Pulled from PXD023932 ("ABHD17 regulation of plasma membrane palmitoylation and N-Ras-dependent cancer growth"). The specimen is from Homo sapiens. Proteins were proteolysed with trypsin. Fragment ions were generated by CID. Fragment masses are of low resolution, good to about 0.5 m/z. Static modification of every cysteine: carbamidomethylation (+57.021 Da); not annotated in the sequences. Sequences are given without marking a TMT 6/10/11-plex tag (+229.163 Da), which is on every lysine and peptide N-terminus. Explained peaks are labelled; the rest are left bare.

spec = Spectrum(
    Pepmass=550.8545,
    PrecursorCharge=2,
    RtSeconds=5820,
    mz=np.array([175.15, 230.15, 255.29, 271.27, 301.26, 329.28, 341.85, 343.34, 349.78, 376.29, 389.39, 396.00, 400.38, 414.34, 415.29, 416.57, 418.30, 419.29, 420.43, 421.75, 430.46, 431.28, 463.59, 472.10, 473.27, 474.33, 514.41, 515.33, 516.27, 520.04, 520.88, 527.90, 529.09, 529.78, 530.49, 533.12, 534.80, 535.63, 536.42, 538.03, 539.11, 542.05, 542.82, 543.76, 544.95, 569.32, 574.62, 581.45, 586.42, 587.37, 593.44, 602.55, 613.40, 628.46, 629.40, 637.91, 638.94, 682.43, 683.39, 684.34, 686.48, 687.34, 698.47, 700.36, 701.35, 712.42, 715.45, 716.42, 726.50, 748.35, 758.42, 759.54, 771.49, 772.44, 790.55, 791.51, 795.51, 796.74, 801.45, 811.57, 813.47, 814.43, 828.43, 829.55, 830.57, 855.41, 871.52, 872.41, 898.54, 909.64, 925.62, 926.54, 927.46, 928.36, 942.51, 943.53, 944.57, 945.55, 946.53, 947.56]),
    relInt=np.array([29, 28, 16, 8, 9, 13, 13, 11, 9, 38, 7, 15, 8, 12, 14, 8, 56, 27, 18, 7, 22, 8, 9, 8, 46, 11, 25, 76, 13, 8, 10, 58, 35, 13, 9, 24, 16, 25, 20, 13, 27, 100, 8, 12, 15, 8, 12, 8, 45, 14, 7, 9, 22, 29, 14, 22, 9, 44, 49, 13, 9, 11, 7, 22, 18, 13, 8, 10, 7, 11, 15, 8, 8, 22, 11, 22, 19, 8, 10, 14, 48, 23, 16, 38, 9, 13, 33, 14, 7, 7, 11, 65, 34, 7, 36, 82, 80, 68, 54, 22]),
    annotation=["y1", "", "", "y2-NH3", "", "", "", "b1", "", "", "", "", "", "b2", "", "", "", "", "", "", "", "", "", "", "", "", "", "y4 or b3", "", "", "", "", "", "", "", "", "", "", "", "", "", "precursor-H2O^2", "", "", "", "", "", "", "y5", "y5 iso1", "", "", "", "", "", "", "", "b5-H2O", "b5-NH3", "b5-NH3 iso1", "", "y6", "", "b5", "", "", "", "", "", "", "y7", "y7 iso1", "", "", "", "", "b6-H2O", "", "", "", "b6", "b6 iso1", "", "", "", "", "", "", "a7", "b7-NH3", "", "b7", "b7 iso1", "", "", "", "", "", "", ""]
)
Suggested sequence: LATANLLR (confidence 0.90) or GQVVSLIR (confidence 0.05)
Modifications: only the fixed ones; Theoretical neutral mass: 1099.6916 Da; Precursor error: +2.6 ppm; Share of listed intensity explained: 30%; Source protein: Atrial natriuretic peptide-converting enzyme (CORIN, Q9Y5Q5); Position in protein: 38-45; Observed mass: 1099.694 Da